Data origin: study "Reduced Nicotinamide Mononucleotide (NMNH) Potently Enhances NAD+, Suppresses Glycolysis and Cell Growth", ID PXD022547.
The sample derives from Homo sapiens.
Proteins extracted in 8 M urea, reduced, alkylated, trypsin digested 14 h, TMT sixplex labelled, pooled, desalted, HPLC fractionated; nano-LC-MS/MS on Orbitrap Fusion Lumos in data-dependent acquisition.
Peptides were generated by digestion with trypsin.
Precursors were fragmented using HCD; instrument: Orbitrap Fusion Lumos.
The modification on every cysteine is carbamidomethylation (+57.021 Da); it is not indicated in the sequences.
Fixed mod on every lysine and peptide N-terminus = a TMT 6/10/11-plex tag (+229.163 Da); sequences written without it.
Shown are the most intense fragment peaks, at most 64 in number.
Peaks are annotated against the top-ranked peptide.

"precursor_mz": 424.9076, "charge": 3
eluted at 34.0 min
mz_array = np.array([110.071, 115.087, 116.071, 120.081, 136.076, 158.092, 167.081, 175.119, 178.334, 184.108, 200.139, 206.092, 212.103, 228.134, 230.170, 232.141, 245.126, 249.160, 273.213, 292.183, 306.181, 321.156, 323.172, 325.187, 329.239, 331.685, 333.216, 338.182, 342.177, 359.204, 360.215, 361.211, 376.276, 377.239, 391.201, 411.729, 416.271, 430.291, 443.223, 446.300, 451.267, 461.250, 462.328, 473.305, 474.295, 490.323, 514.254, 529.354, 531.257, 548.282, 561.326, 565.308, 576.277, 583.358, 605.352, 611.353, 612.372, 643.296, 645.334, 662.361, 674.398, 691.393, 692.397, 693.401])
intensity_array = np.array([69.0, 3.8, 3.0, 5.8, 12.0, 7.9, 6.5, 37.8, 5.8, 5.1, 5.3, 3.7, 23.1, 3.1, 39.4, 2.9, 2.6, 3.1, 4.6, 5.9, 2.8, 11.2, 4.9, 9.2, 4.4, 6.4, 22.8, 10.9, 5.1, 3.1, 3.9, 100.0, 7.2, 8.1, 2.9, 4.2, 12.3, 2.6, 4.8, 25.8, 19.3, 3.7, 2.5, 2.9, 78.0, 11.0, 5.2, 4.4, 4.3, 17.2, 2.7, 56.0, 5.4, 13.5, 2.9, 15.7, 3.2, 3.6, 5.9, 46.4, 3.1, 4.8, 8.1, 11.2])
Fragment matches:
y1 +R: 175.119
y2 +Y: 338.182
y3 +L: 451.267
y4 +N: 565.308
y5 +P: 662.361
y5^2: 331.685
b1 +M: 361.211
b2 +I: 474.295
b3 +H: 611.353
b3^2: 306.181
b5^2 +PN: 411.729
y1-NH3: 158.092
y2-NH3: 321.156
y4-NH3: 548.282
y5-NH3: 645.334
y5-NH3^2: 323.172
a1: 333.216
a2: 446.300
a3: 583.358
int PN-CO: 184.108
int NL-CO: 200.139
int PN: 212.103
int NL: 228.134
int PNL: 325.187
int NLY: 391.201
H immonium: 110.071
Y immonium: 136.076
tag ion: 230.170
Proposed sequence: MIHPNLYR [almost certain, 99%]
Mods: only the fixed ones
Formula: C55[13C]4H94N15[15N]O13S
Precursor error: -0.1 ppm
Intensity explained: 79%
Bonds covered: 7 of 7
Protein: Protein transport protein Sec24B (SEC24B, O95487)
Precursor neutral mass: 1271.701 Da